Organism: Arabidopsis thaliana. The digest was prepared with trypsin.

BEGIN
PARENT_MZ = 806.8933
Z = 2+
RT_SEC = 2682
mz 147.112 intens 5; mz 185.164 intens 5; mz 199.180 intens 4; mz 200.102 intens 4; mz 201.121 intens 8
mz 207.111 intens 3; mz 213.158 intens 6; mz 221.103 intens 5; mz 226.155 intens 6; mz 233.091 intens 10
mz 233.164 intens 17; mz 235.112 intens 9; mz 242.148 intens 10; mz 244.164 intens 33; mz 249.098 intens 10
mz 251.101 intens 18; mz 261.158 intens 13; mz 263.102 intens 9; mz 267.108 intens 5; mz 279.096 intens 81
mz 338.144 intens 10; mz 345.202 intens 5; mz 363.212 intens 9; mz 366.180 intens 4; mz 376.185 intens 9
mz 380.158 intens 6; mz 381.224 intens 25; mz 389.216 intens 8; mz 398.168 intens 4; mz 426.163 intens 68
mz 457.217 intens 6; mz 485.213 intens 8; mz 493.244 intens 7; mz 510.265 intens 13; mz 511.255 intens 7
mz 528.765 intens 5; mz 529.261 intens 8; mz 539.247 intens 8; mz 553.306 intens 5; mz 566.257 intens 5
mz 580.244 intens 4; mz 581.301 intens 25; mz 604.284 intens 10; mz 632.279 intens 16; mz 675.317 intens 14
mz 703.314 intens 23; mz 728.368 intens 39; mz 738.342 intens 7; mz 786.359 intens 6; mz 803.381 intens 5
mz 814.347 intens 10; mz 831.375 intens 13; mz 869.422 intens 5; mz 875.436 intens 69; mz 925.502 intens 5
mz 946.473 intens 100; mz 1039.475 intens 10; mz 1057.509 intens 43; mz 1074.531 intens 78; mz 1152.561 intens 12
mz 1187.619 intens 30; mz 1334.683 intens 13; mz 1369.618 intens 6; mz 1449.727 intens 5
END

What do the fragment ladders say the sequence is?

Charge 2+ and m/z 806.8933 put the neutral mass of the precursor at 1611.772 Da.

Series: y; read from: C-terminus; start: water plus a proton (19.018):
y1 147.112: +128.094 = K
y2 244.164: +97.052 = P
y3 381.224: +137.060 = H
y4 510.265: +129.041 = E
y5 581.301: +71.036 = A
y6 728.368: +147.067 = F
y7 875.436: +147.068 = F
y8 946.473: +71.037 = A
y9 1074.531: +128.058 = Q
y10 1187.619: +113.088 = L/I
y11 1334.683: +147.064 = F
The whole peptide (MH+) lies 278.10 above the last y ion, matching perhaps D + Y, or F + M (order unknown)

b ladder from the N-terminus, baseline proton = 1.007:
b2 279.096: +278.089 = perhaps D + Y, or M + M(+15.99) (order unknown)
b3 426.163: +147.067 = F
b4 539.247: +113.084 = L/I
b6 738.342: +199.095 = perhaps A + Q (order unknown)
b ion 1369.618: +631.276 = residues not identified by this step
What remains between the final b ion and the whole peptide (MH+, less water)? 225.15 = perhaps K + P (order unknown)

Partial sequence: [278.089 Da]FLQAFFAEHPK. L is written for L/I.

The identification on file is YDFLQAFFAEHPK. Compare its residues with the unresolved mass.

The gap of 278.089 is YD, calculated 278.090.
Total: 1611.772 Da calculated, 1611.772 Da from the precursor.

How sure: near certain
Annotation: 147.112 = y1; 200.102 = int. QA; 226.155 = y2-18; 233.164 = int. FL-28; 242.148 = int. LQ; 244.164 = y2; 249.098 = int. EH-18; 251.101 = a2; 261.158 = int. FL; 263.102 = int. DF; 267.108 = int. EH; 279.096 = b2; 338.144 = int. AEH; 363.212 = y3-18; 366.180 = int. AFF; 376.185 = int. DFL; 381.224 = y3; 389.216 = int. FLQ; 398.168 = a3; 426.163 = b3; 485.213 = int. FAEH; 510.265 = y4; 511.255 = a4; 528.765 = y9-18(2+); 529.261 = y9-17(2+); 539.247 = b4; 581.301 = y5; 728.368 = y6; 738.342 = b6; 875.436 = y7; 946.473 = y8; 1057.509 = y9-17; 1074.531 = y9; 1187.619 = y10; 1334.683 = y11; 1369.618 = b11